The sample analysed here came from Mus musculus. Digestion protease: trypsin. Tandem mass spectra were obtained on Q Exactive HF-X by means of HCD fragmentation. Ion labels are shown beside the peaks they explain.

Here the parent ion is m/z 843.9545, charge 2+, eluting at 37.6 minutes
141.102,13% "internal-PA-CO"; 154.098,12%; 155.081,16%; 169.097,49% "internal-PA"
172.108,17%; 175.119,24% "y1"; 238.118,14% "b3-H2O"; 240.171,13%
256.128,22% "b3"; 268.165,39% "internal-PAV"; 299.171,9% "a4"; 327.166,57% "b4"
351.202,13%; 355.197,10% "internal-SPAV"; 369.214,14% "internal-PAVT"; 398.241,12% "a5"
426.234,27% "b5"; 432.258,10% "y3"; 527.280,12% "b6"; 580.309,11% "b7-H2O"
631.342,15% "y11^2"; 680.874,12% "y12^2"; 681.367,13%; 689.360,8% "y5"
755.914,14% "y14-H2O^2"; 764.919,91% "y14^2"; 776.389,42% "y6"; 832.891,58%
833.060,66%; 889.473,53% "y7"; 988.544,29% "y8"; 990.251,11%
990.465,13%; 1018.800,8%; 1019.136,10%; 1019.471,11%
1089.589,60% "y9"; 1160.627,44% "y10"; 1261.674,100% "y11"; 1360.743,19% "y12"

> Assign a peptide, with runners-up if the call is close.
1. ASPAVTATVLSQEKER (firm, 99%)

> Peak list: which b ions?
b3, b4, b5 and b6.

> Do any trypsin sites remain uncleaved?
1; cleavage was missed after K14.